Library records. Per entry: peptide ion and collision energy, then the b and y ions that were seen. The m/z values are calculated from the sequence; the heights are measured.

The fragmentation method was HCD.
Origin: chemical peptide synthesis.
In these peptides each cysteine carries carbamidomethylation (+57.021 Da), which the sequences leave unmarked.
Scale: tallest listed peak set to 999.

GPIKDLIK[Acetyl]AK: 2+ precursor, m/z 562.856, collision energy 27
> 147.113 Th, 789 <y1>
> 155.081 Th, 539 <b2>
> 218.150 Th, 270 <y2>
> 268.166 Th, 330 <b3>
> 388.255 Th, 300 <y3>
> 396.261 Th, 110 <b4>
> 429.276 Th, 320 <y7^2>
> 454.284 Th, 110 <b8^2>
> 485.818 Th, 120 <y8^2>
> 489.803 Th, 30 <b9^2>
> 501.340 Th, 160 <y4>
> 511.287 Th, 160 <b5>
> 534.345 Th, 240 <y9^2>
> 614.424 Th, 240 <y5>
> 624.372 Th, 300 <b6>
> 729.451 Th, 999 <y6>
> 737.456 Th, 210 <b7>
> 857.545 Th, 849 <y7>
> 907.561 Th, 230 <b8>
> 970.630 Th, 240 <y8>
> 978.598 Th, 230 <b9>

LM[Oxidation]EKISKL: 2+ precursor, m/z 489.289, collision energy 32
> 132.102 Th, 293 <y1>
> 260.197 Th, 253 <y2>
> 261.127 Th, 373 <b2>
> 347.229 Th, 400 <y3>
> 390.169 Th, 186 <b3>
> 423.741 Th, 320 <b7^2>
> 432.747 Th, 999 <y7^2>
> 460.313 Th, 226 <y4>
> 518.264 Th, 280 <b4>
> 588.408 Th, 253 <y5>
> 631.348 Th, 253 <b5>
> 717.451 Th, 733 <y6>
> 718.380 Th, 120 <b6>
> 846.475 Th, 93 <b7>
> 864.486 Th, 480 <y7>

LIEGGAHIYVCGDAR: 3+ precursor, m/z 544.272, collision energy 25
> 227.175 Th, 130 <b2>
> 246.156 Th, 90 <y2>
> 356.218 Th, 10 <b3>
> 418.204 Th, 10 <y4>
> 545.759 Th, 30 <y9^2>
> 578.235 Th, 30 <y5>
> 638.299 Th, 170 <y12^2>
> 677.304 Th, 20 <y6>
> 702.820 Th, 999 <y13^2>
> 759.362 Th, 140 <y14^2>
> 840.367 Th, 70 <y7>
> 953.451 Th, 30 <y8>

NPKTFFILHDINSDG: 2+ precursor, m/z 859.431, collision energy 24
> 212.103 Th, 130 <b2>
> 340.198 Th, 260 <b3>
> 392.141 Th, 200 <y4>
> 441.246 Th, 240 <b4>
> 588.314 Th, 90 <b5>
> 607.322 Th, 500 <b10^2>
> 620.252 Th, 150 <y6>
> 663.864 Th, 529 <b11^2>
> 720.885 Th, 619 <b12^2>
> 735.382 Th, 210 <b6>
> 753.883 Th, 989 <y13^2>
> 757.311 Th, 509 <y7>
> 764.401 Th, 370 <b13^2>
> 802.409 Th, 659 <y14^2>
> 821.915 Th, 999 <b14^2>
> 848.466 Th, 260 <b7>
> 870.395 Th, 549 <y8>
> 961.551 Th, 290 <b8>
> 983.479 Th, 240 <y9>
> 1098.609 Th, 160 <b9>
> 1130.548 Th, 260 <y10>
> 1213.636 Th, 170 <b10>
> 1277.616 Th, 310 <y11>
> 1326.720 Th, 250 <b11>
> 1378.664 Th, 569 <y12>

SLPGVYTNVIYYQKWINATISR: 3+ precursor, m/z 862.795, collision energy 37
> 175.119 Th, 150 <y1>
> 201.123 Th, 110 <b2>
> 262.151 Th, 60 <y2>
> 355.198 Th, 40 <b4>
> 375.235 Th, 60 <y3>
> 476.283 Th, 110 <y4>
> 544.814 Th, 50 <y9^2>
> 547.320 Th, 130 <y5>
> 661.363 Th, 470 <y6>
> 690.375 Th, 40 <y11^2>
> 774.447 Th, 599 <y7>
> 828.449 Th, 40 <y13^2>
> 877.983 Th, 40 <y14^2>
> 960.526 Th, 999 <y8>
> 1088.621 Th, 430 <y9>
> 1193.631 Th, 60 <y20^2>
> 1216.680 Th, 270 <y10>
> 1379.743 Th, 360 <y11>
> 1542.806 Th, 430 <y12>
> 1655.890 Th, 230 <y13>
> 1754.959 Th, 40 <y14>
> 1970.049 Th, 30 <y16>

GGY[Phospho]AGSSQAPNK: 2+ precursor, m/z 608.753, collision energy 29
> 115.050 Th, 30 <b2>
> 261.156 Th, 60 <y2>
> 358.080 Th, 999 <b3>
> 358.208 Th, 769 <y3>
> 429.117 Th, 440 <b4>
> 429.246 Th, 290 <y4>
> 486.138 Th, 90 <b5>
> 573.170 Th, 60 <b6>
> 644.336 Th, 310 <y6>
> 660.203 Th, 50 <b7>
> 731.368 Th, 270 <y7>
> 788.261 Th, 50 <b8>
> 788.390 Th, 929 <y8>
> 859.427 Th, 649 <y9>

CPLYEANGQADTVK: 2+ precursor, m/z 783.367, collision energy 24
> 147.113 Th, 140 <y1>
> 246.181 Th, 90 <y2>
> 258.091 Th, 170 <b2>
> 347.229 Th, 160 <y3>
> 371.175 Th, 929 <b3>
> 462.256 Th, 90 <y4>
> 533.293 Th, 100 <y5>
> 534.238 Th, 400 <b4>
> 598.283 Th, 40 <y11^2>
> 654.825 Th, 170 <y12^2>
> 663.281 Th, 320 <b5>
> 703.352 Th, 360 <y13^2>
> 718.373 Th, 230 <y7>
> 734.318 Th, 160 <b6>
> 832.416 Th, 360 <y8>
> 848.361 Th, 100 <b7>
> 903.453 Th, 599 <y9>
> 1032.496 Th, 999 <y10>
> 1104.478 Th, 40 <b10>
> 1195.559 Th, 759 <y11>
> 1219.505 Th, 40 <b11>
> 1308.643 Th, 220 <y12>
> 1320.552 Th, 30 <b12>
> 1419.621 Th, 30 <b13>

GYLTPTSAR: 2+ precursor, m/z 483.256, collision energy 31
> 175.119 Th, 60 <y1>
> 221.092 Th, 280 <b2>
> 266.148 Th, 190 <y5^2>
> 316.672 Th, 30 <y6^2>
> 333.188 Th, 30 <y3>
> 334.176 Th, 120 <b3>
> 434.236 Th, 70 <y4>
> 435.224 Th, 90 <b4>
> 531.289 Th, 999 <y5>
> 632.336 Th, 430 <y6>
> 745.420 Th, 280 <y7>

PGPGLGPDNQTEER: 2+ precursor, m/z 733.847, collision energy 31
> 155.081 Th, 180 <b2>
> 175.119 Th, 70 <y1>
> 252.134 Th, 10 <b3>
> 304.162 Th, 160 <y2>
> 309.156 Th, 170 <b4>
> 422.240 Th, 250 <b5>
> 433.204 Th, 30 <y3>
> 479.261 Th, 70 <b6>
> 494.720 Th, 60 <y8^2>
> 523.231 Th, 70 <y9^2>
> 534.252 Th, 60 <y4>
> 579.773 Th, 60 <y10^2>
> 608.284 Th, 30 <y11^2>
> 656.810 Th, 989 <y12^2>
> 662.310 Th, 50 <y5>
> 685.321 Th, 290 <y13^2>
> 691.341 Th, 70 <b8>
> 776.353 Th, 260 <y6>
> 891.380 Th, 50 <y7>
> 988.433 Th, 470 <y8>
> 1045.454 Th, 999 <y9>
> 1158.539 Th, 150 <y10>
> 1163.533 Th, 30 <b12>
> 1215.560 Th, 160 <y11>
> 1292.575 Th, 10 <b13>
> 1312.613 Th, 50 <y12>
> 1369.634 Th, 80 <y13>